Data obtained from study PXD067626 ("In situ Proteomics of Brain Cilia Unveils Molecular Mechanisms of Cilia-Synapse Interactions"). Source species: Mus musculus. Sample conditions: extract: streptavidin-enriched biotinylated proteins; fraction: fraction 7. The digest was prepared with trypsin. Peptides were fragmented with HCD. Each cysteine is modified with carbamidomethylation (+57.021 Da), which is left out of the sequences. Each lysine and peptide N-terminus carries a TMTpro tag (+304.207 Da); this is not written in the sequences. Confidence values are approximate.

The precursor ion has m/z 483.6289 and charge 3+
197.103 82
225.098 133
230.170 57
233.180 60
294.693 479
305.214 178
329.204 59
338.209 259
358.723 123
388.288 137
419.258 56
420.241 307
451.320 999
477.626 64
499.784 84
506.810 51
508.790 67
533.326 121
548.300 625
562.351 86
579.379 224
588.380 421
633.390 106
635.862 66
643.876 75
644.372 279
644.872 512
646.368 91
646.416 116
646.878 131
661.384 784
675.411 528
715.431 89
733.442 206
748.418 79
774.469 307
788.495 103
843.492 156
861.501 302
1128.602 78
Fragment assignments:
m/z 451.320: y1
m/z 588.380: y2
m/z 294.693: y2 2+
m/z 675.411: y3
m/z 338.209: y3 2+
m/z 788.495: y4
m/z 420.241: b1
m/z 548.300: b2
m/z 661.384: b3
m/z 774.469: b4
m/z 861.501: b5
m/z 499.784: b6 2+
m/z 329.204: y3-H2O 2+
m/z 506.810: y6-NH3 2+
m/z 843.492: b5-H2O
m/z 633.390: a3
m/z 477.626: p-H2O 3+
m/z 197.103: internal-SH-CO
m/z 225.098: internal-SH
m/z 305.214: whole tag
Peptide matches:
  DQLLSHK (almost certain, 99%)
Theoretical neutral mass: 1447.8644 Da; Intensity explained: 69%; Bond coverage: 6 of 6; Protein match: E3 ubiquitin-protein ligase listerin (Ltn1, Q6A009); Measured neutral mass: 1447.865 Da